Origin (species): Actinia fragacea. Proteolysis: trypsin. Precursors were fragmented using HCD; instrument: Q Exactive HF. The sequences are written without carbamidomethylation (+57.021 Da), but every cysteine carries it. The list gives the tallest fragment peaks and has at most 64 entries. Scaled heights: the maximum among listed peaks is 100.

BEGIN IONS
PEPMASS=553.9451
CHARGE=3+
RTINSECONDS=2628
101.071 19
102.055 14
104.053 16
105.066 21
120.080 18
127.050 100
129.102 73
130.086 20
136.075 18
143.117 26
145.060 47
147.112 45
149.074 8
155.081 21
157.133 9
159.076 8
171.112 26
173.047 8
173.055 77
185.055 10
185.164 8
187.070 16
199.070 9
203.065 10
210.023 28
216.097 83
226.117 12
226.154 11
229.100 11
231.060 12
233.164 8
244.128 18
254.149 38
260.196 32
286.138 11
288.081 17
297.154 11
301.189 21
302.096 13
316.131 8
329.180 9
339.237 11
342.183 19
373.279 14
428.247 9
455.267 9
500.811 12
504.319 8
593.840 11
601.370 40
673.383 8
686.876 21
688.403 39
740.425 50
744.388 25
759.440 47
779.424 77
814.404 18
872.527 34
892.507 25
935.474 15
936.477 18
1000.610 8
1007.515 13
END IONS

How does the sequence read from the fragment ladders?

The precursor appears at m/z 553.9451 with charge 3+; its neutral mass is 1658.813 Da.

In the y series, reading runs from the C-terminus and begins at water plus a proton (19.018):
y1 147.112: +128.094 = K
y2 260.196: +113.084 = L/I
y3 373.279: +113.083 = L/I
y4 504.319: +131.040 = M
y5 601.370: +97.051 = P
y6 688.403: +87.033 = S
y7 759.440: +71.037 = A
y8 872.527: +113.087 = L/I
y9 1000.610: +128.083 = K
Interval from the last y ion to the full peptide (MH+): 659.21 = a gap (residues unknown)

The b ions, taken from the N-terminus, build up from a proton (1.007):
b2 173.055: +172.048 = tentatively D + G, order unknown
b3 288.081: +115.026 = D

b 288.081 plus y 1000.610 differs from the neutral mass plus two protons by 372.14 = a gap (residues unknown)

Reading, N- to C-terminus: [172.048 Da]D[372.14 Da]KLASPMLLK (unresolved stretches are given as masses). Each L may be isoleucine.

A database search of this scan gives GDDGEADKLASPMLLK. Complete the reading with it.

172.048 = GD (calculated 172.048)
372.14 = GEAD (calculated 372.128)
Calculated mass 1658.819 Da; observed 1658.813 Da.

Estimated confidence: very strong, 99%
Matched peaks: 102.055 -> immonium E; 104.053 -> immonium M; 129.102 -> y(1)-H2O; 130.086 -> y(1)-NH3; 145.060 -> a(2); 147.112 -> y(1); 173.055 -> b(2); 260.196 -> y(2); 288.081 -> b(3); 301.189 -> y(5)++; 302.096 -> int DGE; 316.131 -> int SPM; 342.183 -> int PML; 373.279 -> y(3); 428.247 -> int ADKL; 455.267 -> int PMLL; 500.811 -> y(9)++; 504.319 -> y(4); 593.840 -> y(11)++; 601.370 -> y(5); 686.876 -> y(13)++; 688.403 -> y(6); 744.388 -> y(14)++; 759.440 -> y(7); 872.527 -> y(8); 1000.610 -> y(9)